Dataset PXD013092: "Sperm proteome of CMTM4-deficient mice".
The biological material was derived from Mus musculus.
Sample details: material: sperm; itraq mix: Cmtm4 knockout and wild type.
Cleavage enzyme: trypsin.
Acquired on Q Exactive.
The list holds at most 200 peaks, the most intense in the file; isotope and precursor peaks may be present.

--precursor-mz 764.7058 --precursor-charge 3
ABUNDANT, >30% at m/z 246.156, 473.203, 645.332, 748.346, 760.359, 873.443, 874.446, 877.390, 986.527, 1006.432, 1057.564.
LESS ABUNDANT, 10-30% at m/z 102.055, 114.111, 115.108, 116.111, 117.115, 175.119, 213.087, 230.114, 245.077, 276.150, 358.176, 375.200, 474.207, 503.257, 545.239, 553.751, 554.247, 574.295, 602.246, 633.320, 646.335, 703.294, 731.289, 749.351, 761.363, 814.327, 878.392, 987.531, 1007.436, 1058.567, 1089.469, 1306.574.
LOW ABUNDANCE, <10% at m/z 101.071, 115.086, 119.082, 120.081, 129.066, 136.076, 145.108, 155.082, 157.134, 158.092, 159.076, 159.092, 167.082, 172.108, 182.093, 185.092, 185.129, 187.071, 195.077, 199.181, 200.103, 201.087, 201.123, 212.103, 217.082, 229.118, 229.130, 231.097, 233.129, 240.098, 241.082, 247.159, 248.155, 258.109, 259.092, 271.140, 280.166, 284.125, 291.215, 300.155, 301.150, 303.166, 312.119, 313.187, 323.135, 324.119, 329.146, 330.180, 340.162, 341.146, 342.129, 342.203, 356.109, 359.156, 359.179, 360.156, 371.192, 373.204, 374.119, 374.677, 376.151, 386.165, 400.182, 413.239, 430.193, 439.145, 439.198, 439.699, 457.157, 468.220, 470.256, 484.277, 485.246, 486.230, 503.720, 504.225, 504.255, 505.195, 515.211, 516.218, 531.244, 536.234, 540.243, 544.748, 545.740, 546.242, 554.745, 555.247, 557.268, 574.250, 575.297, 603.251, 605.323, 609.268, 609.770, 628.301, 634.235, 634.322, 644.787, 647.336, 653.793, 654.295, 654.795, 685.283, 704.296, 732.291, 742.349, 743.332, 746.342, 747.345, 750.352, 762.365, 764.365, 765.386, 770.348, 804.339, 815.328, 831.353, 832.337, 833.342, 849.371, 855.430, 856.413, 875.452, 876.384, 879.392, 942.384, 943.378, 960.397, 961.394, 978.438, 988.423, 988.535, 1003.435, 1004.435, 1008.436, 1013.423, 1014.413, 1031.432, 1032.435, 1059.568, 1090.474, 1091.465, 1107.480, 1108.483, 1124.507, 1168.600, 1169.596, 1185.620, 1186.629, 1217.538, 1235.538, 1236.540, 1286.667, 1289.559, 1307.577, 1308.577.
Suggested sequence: [iTRAQ4plex]-MPPYDEETQAIIDAAQEAR (secure)
Elemental formula: C95[13C]3H154N25[15N]O35S; Precursor mass error: +4.1 ppm; Backbone bonds with an ion: 18 of 18; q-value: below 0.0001; Protein's organism: Mus musculus
Peaks accounted for: 175.119: y1, 246.156: y2, 375.200: y3, 503.257: y4, 574.295: y5, 645.332: y6, 760.359: y7, 873.443: y8, 986.527: y9, 1057.564: y10, 1185.620: y11, 1286.667: y12, 276.150: b1, 373.204: b2, 470.256: b3, 633.320: b4, 748.346: b5, 877.390: b6, 1006.432: b7, 1107.480: b8, 1235.538: b9, 1306.574: b10, 158.092: y1-17, 229.130: y2-17, 358.176: y3-17, 485.246: y4-18, 486.230: y4-17, 557.268: y5-17, 628.301: y6-17, 742.349: y7-18, 743.332: y7-17, 855.430: y8-18, 856.413: y8-17, 1168.600: y11-17, 988.423: b7-18, 1089.469: b8-18, 1217.538: b9-18, 1289.559: b10-17, 248.155: a1, 605.323: a4, 978.438: a7, 157.134: int AI-28, 159.076: int DA-28, 172.108: int QA-28, 185.129: int AI, 187.071: int DA, 200.103: int QA, 201.087: int EA, 201.123: int ID-28, 212.103: int TQ-18, 213.087: int ET-18, 217.082: int DE-28, 229.118: int ID, 230.114: int TQ, 231.097: int ET, 240.098: int QE-18, 241.082: int EE-18, 245.077: int DE, 258.109: int QE, 259.092: int EE, 271.140: int AAQ, 300.155: int IDA, 301.150: int TQA, 313.187: int QAI, 329.146: int AQE, 341.146: int ETQ-18, 342.203: int IID, 356.109: int DEE-18, 359.156: int ETQ, 371.192: int IDAA, 374.119: int DEE, 376.151: int PYD, 386.165: int DAAQ, 400.182: int AAQE, 413.239: int AIID, 430.193: int ETQA, 473.203: int PPYD, 505.195: int PYDE, 602.246: int PPYDE, 634.235: int PYDEE, 731.289: int PPYDEE, 101.071: imm Q, 102.055: imm E, 136.076: imm Y, 145.108: intact tag, 114.111: reporter, 115.108: reporter, 116.111: reporter, 117.115: reporter, 247.159: y2 M+1, 359.179: y3-17 M+1, 474.207: int PPYD M+1, 575.297: y5 M+1, 603.251: int PPYDE M+1, 634.322: b4 M+1, 646.335: y6 M+1, 647.336: y6 M+2, 732.291: int PPYDEE M+1, 749.351: b5 M+1, 750.352: b5 M+2, 761.363: y7 M+1, 762.365: y7 M+2, 874.446: y8 M+1, 875.452: y8 M+2, 878.392: b6 M+1, 879.392: b6 M+2, 987.531: y9 M+1, 988.535: y9 M+2, 1007.436: b7 M+1, 1008.436: b7 M+2, 1058.567: y10 M+1, 1059.568: y10 M+2, 1090.474: b8-18 M+1, 1108.483: b8 M+1, 1169.596: y11-17 M+1, 1186.629: y11 M+1, 1236.540: b9 M+1, 1307.577: b10 M+1, 1308.577: b10 M+2